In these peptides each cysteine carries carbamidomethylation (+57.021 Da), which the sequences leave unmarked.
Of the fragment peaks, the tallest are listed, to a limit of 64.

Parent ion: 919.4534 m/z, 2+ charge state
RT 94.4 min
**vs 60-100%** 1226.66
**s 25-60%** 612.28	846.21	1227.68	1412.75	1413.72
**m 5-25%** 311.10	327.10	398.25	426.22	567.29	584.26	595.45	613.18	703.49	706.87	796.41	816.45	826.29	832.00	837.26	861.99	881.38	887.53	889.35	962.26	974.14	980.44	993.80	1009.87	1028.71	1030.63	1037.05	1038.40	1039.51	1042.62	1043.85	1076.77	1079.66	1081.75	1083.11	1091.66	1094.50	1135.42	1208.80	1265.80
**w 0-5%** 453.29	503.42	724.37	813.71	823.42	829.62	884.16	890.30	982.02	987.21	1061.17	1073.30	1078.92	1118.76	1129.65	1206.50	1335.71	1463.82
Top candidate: DPNVWPSPEIAEKQVE, 99%
Elemental formula: C82H124N20O28 | Cleavages seen: 12 of 15 | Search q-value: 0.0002 | Protein: Uncharacterized HTH La-type RNA-binding protein C1527.03 (SPAC1527.03, Q9P6K0) | Protein's organism: Schizosaccharomyces pombe | Neutral mass: 1836.892 Da
Peaks accounted for: [(327.10, "b3"), (398.25, "a4"), (426.22, "b4"), (503.42, "y4"), (584.26, "a5"), (612.28, "b5"), (613.18, "b5 13C"), (703.49, "y6"), (706.87, "y12^2"), (796.41, "b7"), (816.45, "y7"), (846.21, "b15^2"), (861.99, "y15^2"), (1042.62, "y9"), (1129.65, "y10"), (1135.42, "b10"), (1206.50, "b11"), (1226.66, "y11"), (1227.68, "y11 13C"), (1335.71, "b12"), (1412.75, "y12"), (1413.72, "y12 13C"), (1463.82, "b13")]

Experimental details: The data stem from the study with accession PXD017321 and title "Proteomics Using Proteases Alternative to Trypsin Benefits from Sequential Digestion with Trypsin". The sample material stems from Schizosaccharomyces pombe OY26. Experimental condition: strain: oy26; material: whole cell lysate; extract: in-gel digest with AspN. The digest was prepared with Asp-N. Instrument and fragmentation method: LTQ Orbitrap Elite, CID. Fragment masses are of low resolution, good to about 0.5 m/z.